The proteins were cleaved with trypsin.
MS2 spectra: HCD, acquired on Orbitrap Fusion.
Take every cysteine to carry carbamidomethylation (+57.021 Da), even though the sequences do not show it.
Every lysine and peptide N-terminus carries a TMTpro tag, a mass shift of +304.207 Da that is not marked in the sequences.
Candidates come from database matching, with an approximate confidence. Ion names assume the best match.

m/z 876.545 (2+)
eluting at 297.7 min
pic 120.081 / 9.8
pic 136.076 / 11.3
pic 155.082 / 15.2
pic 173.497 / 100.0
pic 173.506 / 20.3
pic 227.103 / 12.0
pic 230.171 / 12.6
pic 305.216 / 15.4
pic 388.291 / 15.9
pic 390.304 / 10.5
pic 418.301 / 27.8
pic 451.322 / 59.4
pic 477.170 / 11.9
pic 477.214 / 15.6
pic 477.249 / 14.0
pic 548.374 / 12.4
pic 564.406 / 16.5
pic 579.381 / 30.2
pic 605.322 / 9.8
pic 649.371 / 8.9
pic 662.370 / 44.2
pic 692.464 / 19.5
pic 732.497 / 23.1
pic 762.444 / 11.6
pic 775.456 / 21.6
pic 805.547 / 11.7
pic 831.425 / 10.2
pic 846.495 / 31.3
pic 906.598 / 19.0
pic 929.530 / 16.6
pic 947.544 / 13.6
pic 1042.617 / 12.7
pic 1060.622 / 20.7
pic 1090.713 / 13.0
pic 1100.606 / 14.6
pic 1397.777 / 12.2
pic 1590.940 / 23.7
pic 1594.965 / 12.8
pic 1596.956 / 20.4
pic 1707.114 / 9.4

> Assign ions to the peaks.
451.322 = y(1) +K, 579.381 = y(2) +Q, 692.464 = y(3) +I, 805.547 = y(4) +L, 906.598 = y(5) +T, 1090.713 = y(7) +LA, 418.301 = b(1) +L, 662.370 = b(3) +ED, 775.456 = b(4) +L, 846.495 = b(5) +A, 947.544 = b(6) +T, 1060.622 = b(7) +L, 929.530 = b(6)-H2O, 1042.617 = b(7)-H2O, 390.304 = a(1), 305.216 = intact tag

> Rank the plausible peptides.
LEDLATLIQK, probability 99%
Probable co-eluting peptide: ADGGPETGELPSIGEATAALALAGR [z=3] - 605.322 = b(4), 831.425 = b(6), 1100.606 = y(12), 1397.777 = y(15)